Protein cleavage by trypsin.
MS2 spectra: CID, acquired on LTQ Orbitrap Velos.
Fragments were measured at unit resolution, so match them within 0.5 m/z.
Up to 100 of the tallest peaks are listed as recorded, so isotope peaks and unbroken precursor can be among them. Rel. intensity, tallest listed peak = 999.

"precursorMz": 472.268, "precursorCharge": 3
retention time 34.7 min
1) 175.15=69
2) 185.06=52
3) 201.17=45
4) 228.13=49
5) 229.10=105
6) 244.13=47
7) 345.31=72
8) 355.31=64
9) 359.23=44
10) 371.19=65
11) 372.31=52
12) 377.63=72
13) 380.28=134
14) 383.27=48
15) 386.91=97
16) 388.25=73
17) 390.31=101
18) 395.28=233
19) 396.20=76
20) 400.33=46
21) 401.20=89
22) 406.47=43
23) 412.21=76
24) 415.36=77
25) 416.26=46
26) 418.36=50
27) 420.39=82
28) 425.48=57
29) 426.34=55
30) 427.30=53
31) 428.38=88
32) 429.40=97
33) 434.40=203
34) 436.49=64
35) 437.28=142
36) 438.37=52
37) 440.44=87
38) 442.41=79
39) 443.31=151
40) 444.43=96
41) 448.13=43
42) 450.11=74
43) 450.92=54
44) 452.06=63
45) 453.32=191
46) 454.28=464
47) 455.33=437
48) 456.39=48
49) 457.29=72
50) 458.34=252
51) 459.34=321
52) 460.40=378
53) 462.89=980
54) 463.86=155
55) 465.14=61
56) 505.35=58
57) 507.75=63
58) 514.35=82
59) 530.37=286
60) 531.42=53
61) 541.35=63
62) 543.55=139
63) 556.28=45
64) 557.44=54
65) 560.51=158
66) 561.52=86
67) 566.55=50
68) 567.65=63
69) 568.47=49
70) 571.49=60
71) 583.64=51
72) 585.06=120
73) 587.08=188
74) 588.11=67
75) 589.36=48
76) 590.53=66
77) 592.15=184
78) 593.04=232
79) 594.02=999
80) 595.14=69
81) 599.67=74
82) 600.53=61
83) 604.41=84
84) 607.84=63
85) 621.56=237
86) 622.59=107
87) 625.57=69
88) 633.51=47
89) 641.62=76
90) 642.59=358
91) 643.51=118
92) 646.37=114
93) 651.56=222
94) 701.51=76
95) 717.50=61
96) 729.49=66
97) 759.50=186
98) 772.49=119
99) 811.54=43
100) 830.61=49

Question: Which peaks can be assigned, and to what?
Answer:
mz,ion
388.25,y3 +LQK
459.34,y4 +A
530.37,y5 +A
543.55,y10(2+)
594.02,y11(2+) +T
651.56,y12(2+) +D
229.10,b2 +LD
401.20,b4 +TA
443.31,b8(2+)
514.35,b10(2+) +AA
642.59,y12-H2O(2+)
386.91,y7(2+) or b7(2+)
772.49,y7 or b7
531.42,y5+i

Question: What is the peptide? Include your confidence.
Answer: LDTANKELAALQK [0.99]